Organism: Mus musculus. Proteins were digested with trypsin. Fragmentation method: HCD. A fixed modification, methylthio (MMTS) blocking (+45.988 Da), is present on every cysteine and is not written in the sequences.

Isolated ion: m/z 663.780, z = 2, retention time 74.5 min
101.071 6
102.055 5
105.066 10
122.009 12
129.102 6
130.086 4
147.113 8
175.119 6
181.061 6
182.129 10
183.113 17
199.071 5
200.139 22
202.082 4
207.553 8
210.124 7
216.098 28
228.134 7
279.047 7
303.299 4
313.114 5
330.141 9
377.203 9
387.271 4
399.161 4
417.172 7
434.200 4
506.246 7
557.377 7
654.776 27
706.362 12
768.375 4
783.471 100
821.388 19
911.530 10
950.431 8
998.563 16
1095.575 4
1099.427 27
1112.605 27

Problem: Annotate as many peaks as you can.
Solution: y1 (147.113), y3 (377.203), y4 (506.246), y6 (706.362), y7 (821.388), y8 (950.431), y9 (1099.427), b2 (228.134), y1-H2O (129.102), y1-NH3 (130.086), b2-H2O (210.124), a1 (101.071), a2 (200.139), p-H2O++ (654.776), imm(E) (102.055)

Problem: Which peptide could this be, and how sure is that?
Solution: QVCEDSLETEK (firm)

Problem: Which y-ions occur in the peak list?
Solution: y1, y3, y4, y6, y7, y8 and y9.

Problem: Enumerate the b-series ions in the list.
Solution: b2.